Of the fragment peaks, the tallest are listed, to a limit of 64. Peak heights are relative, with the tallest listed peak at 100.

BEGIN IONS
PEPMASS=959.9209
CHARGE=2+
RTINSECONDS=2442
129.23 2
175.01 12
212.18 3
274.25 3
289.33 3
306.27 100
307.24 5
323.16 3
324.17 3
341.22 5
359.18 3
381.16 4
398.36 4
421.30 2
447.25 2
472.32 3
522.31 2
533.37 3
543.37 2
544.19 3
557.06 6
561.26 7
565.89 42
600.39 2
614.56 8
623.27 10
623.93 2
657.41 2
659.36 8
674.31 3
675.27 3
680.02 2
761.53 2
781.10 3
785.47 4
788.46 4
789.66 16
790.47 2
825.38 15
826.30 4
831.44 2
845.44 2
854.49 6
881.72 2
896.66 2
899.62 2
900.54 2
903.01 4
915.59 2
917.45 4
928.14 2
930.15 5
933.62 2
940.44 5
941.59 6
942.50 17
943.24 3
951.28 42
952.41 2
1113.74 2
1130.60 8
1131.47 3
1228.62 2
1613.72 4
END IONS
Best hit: NPEGYIN[+0.9840]GREEHTDMR [favoured, 80%]; NPEGYINGR[+0.9840]EEHTDMR [outside chance, 10%]
The site of the modification is ambiguous.
Taxon: Salmonella phage
Measured neutral mass: 1917.827 Da
Peak assignments, taking the likeliest candidate:
y1: 175.01
b2: 212.18
y2: 306.27
b3-H2O: 323.16
b3-NH3: 324.17
b3: 341.22
b4-NH3: 381.16
b4: 398.36
y3: 421.30
y4: 522.31
a5: 533.37
b5-H2O: 543.37
b5-NH3: 544.19
b5: 561.26
y9^2: 565.89
y10^2: 623.27
b6-NH3: 657.41
y5: 659.36
b6: 674.31
y11^2: 680.02
y6: 788.46
y14-H2O^2: 845.44
y14^2: 854.49
y15^2: 903.01
y7: 917.45
precursor-H2O^2: 951.28
y9: 1130.60
y10-NH3: 1228.62
b14: 1613.72

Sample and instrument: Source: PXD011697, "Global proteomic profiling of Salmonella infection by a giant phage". The sample material stems from Salmonella phage SPN3US. Conditions of this sample: material: cells; medium: M9CA medium with glucose. The protein sample was treated with trypsin for digestion. The data come from Orbitrap Fusion Lumos. Fragment m/z values are accurate only to about 0.5.